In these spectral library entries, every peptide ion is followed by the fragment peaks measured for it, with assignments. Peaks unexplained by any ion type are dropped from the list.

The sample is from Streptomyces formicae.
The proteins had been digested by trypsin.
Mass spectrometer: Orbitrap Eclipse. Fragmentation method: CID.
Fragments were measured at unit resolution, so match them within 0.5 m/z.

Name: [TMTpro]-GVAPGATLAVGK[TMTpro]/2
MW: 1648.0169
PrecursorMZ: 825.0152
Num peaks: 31
362.2 12 b1
433.3 9 a2 or y1-H2O
451.3 8 y1
461.3 35 b2
504.3 4 a3
508.4 44 y2
532.3 63 b3
533.2 4 b3 iso1
607.4 23 y3
678.5 20 y4
686.3 3 b5
729.4 3 a6
757.4 10 b6
791.5 13 y5
816.0 20 p-H2O(2+)
858.5 10 b7
892.6 10 y6
953.7 5 b8-H2O
963.5 3 y7
971.5 15 b8
1020.5 4 y8
1042.6 28 b9
1099.7 4 y9-H2O
1117.7 100 y9
1118.6 12 y9 iso1
1141.7 42 b10
1142.6 4 b10 iso1
1188.7 35 y10
1189.7 5 y10 iso1
1198.7 10 b11
1287.8 5 y11
Conf.: very strong, 99%

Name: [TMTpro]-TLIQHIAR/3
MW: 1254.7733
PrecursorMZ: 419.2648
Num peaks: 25
175.0 5 y1
246.1 18 y2
248.6 29 y4(2+)
312.7 6 y5(2+)
316.7 8 b3(2+)
359.2 41 y3
360.2 6 y3 iso1
369.2 13 y6(2+)
406.3 12 b1
413.6 49 p-H2O(3+)
449.2 30 b5(2+)
496.3 91 y4
501.3 3 b2-H2O
505.8 13 b6(2+)
519.3 100 b2
520.3 14 b2 iso1
541.3 6 b7(2+)
607.3 11 y5-NH3
608.3 3 y5-NH3 iso1
624.4 41 y5
625.3 14 y5 iso1
632.4 56 b3
633.4 12 b3 iso1
760.4 22 b4
761.5 7 b4 iso1
Conf.: very strong, 99%

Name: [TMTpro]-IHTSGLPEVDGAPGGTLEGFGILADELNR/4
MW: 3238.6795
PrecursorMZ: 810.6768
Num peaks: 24
289.1 6 y2
555.2 5 b2
570.2 5 b8(2+)
646.3 36 y5
647.2 11 y5 iso1
677.3 10 b10(2+)
705.9 8 b11(2+)
717.4 49 y6
741.4 100 b12(2+)
830.5 32 y7
831.3 8 y7 iso1
847.0 7 b15(2+)
879.9 8 y17(2+)
897.4 12 b16(2+)
913.4 6 b6
943.5 8 y8
954.0 7 b17(2+)
1000.5 11 y9
1018.5 9 b18(2+)
1047.1 14 b19(2+)
1120.6 8 b20(2+)
1149.1 33 b21(2+)
1204.6 5 y11
1205.6 14 b22(2+)
Conf.: very strong, 99%